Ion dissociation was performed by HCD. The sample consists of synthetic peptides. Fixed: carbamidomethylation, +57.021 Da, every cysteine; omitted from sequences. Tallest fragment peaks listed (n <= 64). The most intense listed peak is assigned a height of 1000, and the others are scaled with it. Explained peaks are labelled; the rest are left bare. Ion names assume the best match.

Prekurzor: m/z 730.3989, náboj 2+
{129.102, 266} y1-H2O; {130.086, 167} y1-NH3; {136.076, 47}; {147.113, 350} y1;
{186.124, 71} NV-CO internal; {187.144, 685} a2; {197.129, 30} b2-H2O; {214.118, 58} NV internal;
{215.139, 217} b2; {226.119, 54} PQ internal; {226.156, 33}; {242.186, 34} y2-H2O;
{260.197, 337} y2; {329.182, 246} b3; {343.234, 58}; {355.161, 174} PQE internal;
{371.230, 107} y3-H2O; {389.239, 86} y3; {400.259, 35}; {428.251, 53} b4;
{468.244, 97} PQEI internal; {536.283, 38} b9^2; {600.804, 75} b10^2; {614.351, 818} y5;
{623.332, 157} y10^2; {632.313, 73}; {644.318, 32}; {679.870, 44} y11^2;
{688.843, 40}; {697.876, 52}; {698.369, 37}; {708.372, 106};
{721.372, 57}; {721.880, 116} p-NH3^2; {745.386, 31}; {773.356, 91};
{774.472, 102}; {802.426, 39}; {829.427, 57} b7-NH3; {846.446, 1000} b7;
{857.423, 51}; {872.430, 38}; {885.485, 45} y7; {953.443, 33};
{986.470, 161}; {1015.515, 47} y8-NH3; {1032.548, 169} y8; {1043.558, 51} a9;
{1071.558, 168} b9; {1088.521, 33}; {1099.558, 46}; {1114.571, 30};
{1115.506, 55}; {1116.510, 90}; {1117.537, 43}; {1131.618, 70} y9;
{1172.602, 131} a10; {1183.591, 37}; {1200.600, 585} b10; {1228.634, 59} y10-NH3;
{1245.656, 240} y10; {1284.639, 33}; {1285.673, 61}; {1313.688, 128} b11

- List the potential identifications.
  TINVFRDPQEIK
How sure: almost certain, 99%
Alternative assignments: none

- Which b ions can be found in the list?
  b2, b3, b4, b7, b9, b10 and b11.